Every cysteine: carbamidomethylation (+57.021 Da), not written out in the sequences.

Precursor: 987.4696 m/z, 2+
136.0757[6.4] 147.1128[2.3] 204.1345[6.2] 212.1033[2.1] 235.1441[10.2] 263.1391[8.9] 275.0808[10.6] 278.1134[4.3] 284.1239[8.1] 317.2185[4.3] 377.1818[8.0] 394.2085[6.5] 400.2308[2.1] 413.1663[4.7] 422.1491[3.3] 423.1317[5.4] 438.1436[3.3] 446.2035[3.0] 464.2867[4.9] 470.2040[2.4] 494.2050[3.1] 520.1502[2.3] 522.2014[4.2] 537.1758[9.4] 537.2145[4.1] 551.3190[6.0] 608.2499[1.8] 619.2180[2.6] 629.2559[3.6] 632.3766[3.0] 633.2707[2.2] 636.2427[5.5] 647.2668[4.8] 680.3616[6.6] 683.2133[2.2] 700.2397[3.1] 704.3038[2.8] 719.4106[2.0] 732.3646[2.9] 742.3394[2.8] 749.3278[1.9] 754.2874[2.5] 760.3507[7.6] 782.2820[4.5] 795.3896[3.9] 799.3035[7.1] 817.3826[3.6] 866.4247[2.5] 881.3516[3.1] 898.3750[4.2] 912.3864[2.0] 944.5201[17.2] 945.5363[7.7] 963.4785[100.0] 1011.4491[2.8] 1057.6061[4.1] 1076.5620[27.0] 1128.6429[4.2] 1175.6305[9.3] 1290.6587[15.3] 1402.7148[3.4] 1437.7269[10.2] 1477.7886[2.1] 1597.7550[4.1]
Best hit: VYNCFDVIPADESFLGK - 99%
Mods: only the fixed ones
Molecular formula: C90H132N20O28S
Monoisotopic mass: 1972.9241 Da
Intensity explained: 73%
Source protein: Slr0105 protein (slr0105, Q55876)
Protein's organism: Synechocystis sp.
Residues whose order the peaks leave open: V1-Y2
Fragment ions: imm(Y) (136.0757), y1 (147.1128), y2 (204.1345), a2 (235.1441), b2 (263.1391), int(NC) (275.0808), int(YN) (278.1134), int(PAD) (284.1239), y3 (317.2185), b3 (377.1818), int(PADE) (413.1663), int(NCF) (422.1491), int(CFD) (423.1317), int(YNC) (438.1436), y4 (464.2867), int(CFDV) (522.2014), int(NCFD) (537.1758), b4 (537.2145), y5 (551.3190), int(PADESF) (647.2668), y6 (680.3616), b6-NH3 (782.2820), y7 (795.3896), b6 (799.3035), y8 (866.4247), b7-NH3 (881.3516), b7 (898.3750), y9 (963.4785), y10 (1076.5620), y11 (1175.6305), y12 (1290.6587), y13 (1437.7269), y14 (1597.7550)

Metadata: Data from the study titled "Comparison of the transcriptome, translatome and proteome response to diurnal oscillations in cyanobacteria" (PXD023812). The analysed material came from Synechocystis sp. PCC 6803 substr. GT-I. Conditions of this sample: strain: PCC 6803 substrain GT-I; material: cells; medium: BG-11; setting: turbidostat photobioreactor, artificial day-night light regime, 7% CO2. enzyme=trypsin. Fragmentation was carried out by HCD, with Q Exactive HF as the instrument.